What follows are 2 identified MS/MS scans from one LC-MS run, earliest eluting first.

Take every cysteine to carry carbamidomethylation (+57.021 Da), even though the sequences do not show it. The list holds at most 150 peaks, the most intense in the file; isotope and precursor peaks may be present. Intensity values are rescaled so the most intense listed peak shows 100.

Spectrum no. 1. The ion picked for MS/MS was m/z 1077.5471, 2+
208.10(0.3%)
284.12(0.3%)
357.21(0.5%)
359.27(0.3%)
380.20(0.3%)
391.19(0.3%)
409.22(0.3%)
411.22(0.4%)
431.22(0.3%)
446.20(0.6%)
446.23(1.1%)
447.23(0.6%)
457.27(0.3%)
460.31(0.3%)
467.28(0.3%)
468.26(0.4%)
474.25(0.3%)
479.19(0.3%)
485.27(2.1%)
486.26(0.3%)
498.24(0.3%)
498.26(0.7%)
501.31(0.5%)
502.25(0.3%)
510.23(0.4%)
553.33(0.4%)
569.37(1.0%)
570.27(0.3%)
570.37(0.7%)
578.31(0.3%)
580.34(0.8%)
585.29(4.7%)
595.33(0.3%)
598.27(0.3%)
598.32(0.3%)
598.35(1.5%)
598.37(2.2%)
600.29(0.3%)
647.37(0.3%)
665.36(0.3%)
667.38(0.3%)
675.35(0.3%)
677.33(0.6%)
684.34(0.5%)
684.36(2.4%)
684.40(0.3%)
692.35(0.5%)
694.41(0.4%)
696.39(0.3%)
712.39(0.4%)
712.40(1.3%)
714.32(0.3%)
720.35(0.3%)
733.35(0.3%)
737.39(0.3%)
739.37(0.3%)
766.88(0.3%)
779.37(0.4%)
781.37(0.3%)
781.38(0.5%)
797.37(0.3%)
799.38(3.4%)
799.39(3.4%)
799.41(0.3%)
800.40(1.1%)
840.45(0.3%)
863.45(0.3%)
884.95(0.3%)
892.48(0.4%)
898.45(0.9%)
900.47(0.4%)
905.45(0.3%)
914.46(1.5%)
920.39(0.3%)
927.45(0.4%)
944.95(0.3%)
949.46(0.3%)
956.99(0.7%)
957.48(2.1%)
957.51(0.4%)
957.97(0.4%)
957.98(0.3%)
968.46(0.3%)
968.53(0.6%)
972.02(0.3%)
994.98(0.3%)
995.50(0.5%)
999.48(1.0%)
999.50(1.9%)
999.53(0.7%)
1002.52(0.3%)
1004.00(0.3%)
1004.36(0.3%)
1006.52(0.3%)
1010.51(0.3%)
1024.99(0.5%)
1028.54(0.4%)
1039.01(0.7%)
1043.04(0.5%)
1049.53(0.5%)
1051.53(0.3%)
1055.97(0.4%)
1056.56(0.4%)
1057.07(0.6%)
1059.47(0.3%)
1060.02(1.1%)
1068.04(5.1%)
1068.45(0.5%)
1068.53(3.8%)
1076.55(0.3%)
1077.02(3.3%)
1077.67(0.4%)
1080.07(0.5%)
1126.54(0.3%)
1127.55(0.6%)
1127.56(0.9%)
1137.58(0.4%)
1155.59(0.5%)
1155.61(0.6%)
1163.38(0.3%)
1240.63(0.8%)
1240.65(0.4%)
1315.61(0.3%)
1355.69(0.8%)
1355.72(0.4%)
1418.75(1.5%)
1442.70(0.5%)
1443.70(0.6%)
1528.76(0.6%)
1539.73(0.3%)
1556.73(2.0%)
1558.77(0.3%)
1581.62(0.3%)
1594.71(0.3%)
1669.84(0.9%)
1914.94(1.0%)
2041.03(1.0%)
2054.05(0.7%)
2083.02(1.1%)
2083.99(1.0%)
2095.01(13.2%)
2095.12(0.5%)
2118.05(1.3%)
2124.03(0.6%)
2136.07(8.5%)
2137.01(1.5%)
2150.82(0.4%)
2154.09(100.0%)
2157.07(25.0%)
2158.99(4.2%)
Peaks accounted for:
411.22: y3
485.27: b5
498.26: y4
580.34: b6-H2O
585.29: y5
598.35: b6
684.36: y6
712.40: b7
781.37: y7-H2O
799.39: y7
884.95: y16(2+)
898.45: y8
914.46: b9
956.99: y18(2+)
999.50: y9
1010.51: b10-NH3
1127.56: y10
1155.61: b11
1240.65: y11
1355.69: y12
1355.72: b13
1442.70: y13
1443.70: y13+i
1539.73: y14-NH3
1556.73: y14
1669.84: y15
2041.03: y19
2154.09: precursor
Hits: {"LQSGVINSDLQTVDVSSYTK": "90%"}
Calculated monoisotopic mass: 2153.0852 Da

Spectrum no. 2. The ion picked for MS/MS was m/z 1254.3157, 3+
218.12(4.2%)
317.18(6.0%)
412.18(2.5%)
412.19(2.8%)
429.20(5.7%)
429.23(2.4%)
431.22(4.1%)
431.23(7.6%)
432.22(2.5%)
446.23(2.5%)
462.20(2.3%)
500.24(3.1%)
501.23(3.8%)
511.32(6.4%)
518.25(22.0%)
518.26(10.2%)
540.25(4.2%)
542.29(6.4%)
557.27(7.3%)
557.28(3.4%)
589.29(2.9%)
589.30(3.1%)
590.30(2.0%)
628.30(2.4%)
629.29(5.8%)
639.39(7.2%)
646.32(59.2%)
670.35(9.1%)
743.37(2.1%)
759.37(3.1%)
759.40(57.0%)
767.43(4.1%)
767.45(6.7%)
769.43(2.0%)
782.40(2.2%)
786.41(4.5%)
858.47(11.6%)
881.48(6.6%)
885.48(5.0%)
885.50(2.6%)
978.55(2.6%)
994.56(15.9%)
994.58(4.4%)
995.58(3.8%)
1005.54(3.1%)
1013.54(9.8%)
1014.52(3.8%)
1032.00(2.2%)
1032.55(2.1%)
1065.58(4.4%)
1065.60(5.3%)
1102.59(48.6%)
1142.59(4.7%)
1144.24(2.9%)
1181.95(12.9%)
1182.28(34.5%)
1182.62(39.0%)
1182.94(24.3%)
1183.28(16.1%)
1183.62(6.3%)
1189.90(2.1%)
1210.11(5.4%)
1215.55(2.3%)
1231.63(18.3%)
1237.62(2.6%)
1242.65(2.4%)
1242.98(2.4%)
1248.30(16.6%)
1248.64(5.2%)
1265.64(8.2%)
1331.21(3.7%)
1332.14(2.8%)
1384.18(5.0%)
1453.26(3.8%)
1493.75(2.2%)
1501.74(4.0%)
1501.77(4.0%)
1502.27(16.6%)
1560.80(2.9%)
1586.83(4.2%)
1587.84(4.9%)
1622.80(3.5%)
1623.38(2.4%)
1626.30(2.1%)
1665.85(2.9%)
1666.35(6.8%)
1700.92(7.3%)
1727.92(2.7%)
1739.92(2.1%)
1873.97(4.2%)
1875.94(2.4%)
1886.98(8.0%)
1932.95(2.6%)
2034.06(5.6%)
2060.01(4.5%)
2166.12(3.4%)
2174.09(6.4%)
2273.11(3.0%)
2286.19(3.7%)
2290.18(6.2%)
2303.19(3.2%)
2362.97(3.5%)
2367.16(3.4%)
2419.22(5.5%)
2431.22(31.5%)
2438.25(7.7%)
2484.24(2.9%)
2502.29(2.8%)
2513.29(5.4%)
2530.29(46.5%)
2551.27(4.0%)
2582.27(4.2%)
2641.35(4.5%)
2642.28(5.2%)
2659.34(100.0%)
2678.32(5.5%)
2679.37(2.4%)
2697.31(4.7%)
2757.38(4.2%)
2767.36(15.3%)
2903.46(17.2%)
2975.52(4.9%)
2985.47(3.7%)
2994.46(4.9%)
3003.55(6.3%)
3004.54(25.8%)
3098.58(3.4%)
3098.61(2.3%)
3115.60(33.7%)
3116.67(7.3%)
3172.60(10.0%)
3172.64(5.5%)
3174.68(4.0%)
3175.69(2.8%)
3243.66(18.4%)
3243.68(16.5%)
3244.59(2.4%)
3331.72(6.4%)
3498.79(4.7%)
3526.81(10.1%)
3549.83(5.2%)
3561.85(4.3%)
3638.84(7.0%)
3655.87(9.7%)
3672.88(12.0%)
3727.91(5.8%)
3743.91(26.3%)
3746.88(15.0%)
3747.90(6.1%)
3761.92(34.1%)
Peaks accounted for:
218.12: y2
317.18: y3
431.23: y4
500.24: y5-H2O
501.23: y5-NH3
511.32: b5
518.25: y5
589.29: y6
590.30: y6+i
628.30: y7-H2O
629.29: y7-NH3
639.39: b6
646.32: y7
759.40: y8
767.45: b7
858.47: y9
881.48: b8
994.56: b9
1005.54: y10
1065.60: b10
1102.59: y11
1142.59: b20-H2O(2+)
1210.11: y22(2+)
1231.63: y12
1248.30: precursor-H2O(3+)
1248.64: precursor-H2O(3+)+i
1265.64: b22(2+)
1384.18: y25(2+)
1501.77: b26(2+)
1586.83: b28(2+)
1587.84: y15
1665.85: b30(2+)
1666.35: b30(2+)+i
1700.92: y16
1886.98: y18
2034.06: y19
2174.09: b19
2290.18: y21
2419.22: y22
2431.22: b21
2502.29: a22
2513.29: b22-NH3
2530.29: b22
2582.27: y23
2641.35: b23-H2O
2642.28: b23-NH3
2659.34: b23
2678.32: y24-H2O
2767.36: y25
2903.46: b25
2985.47: b26-NH3
2994.46: y27
3098.58: b27-NH3
3115.60: b27
3172.64: b28
3243.66: b29
3526.81: b32-NH3
Hits: {"VLNALQQNIANYEQQFGEIKEVEPFVLGASNVQA": "99%"}
Calculated monoisotopic mass: 3759.9108 Da

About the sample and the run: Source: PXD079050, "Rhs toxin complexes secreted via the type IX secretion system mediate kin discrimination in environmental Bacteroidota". This sample is of Chryseobacterium nematophagum origin. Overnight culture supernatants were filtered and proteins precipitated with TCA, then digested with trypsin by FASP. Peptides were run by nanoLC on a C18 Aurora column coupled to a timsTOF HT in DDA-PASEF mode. Sample conditions: material: culture supernatant (secreted proteins); genotype: wild type; time: overnight culture; extract: TCA precipitation. Digestion of the proteins employed trypsin. What were the spectra measured on? timsTOF HT.